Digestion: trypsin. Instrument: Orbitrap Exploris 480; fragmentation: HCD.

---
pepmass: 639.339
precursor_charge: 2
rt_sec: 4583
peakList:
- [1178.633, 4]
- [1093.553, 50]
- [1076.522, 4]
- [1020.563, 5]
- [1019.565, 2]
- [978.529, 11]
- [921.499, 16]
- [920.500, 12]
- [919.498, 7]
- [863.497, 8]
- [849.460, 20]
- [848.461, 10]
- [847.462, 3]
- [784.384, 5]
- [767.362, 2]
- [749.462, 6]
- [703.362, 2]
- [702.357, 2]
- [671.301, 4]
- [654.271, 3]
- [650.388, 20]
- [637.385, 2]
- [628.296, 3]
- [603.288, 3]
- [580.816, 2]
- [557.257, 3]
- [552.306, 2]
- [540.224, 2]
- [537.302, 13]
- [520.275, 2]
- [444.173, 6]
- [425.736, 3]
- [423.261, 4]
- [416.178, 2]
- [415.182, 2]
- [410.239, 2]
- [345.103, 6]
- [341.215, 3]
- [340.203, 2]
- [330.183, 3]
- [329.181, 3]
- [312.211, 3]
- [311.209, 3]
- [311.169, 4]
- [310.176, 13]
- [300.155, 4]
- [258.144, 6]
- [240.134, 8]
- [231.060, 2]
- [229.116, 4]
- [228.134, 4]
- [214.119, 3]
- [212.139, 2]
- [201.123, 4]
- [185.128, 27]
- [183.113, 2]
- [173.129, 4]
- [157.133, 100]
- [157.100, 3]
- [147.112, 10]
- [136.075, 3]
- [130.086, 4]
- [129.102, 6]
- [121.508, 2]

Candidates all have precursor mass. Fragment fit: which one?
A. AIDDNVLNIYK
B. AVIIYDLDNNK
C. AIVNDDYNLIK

Answer: A, AIDDNVLNIYK.

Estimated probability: 0.99
Peak annotations:
y1	147.112
y2	310.176
y3	423.261
y4	537.302
y5	650.388
y6	749.462
y7	863.497
y8	978.529
y9	1093.553
b2	185.128
b3	300.155
b4	415.182
b6	628.296
y1-H2O	129.102
y1-NH3	130.086
y4-NH3	520.275
y9-NH3	1076.522
a2	157.133
int ID-CO	201.123
int NV	214.119
int LN	228.134
int ID	229.116
int DD	231.060
int DDN	345.103
int DDNV	444.173
imm(Y)	136.075